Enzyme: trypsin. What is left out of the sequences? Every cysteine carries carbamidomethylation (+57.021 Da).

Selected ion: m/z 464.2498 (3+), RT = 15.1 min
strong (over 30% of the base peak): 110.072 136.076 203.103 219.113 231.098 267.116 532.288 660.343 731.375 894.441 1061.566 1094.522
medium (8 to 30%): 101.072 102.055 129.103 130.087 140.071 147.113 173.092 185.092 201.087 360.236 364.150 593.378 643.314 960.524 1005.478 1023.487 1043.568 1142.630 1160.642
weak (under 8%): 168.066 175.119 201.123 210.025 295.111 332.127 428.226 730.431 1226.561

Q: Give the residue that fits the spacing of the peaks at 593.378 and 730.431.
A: The residue mass of histidine (H) is 137.059, which matches the gap of 137.053.

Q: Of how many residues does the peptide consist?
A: 12 residues.

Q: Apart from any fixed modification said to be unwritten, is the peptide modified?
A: No modifications to list.

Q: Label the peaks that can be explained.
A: y_1 +K (147.113), y_5 (593.378), y_6 +H (730.431), y_8 +TE (960.524), y_9 +T (1061.566), y_10 +V (1160.642), b_2 +TE (231.098), y_1-H2O (129.103), y_1-NH3 (130.087), y_9-H2O (1043.568), y_10-H2O (1142.630), a_2 (203.103), Imm-E (102.055), Imm-H (110.072)

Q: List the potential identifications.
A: TEVTTEHPVLHK
Confidence: 0.99
Probable co-eluting peptide: YMAEYAQGDGRK, 3+, precursor 463.55. Ions: b_2 (295.111), y_3 (360.236), y_5 (532.288), y_6 (660.343), y_7 (731.375), y_8 (894.441), y_9 (1023.487), y_10 (1094.522)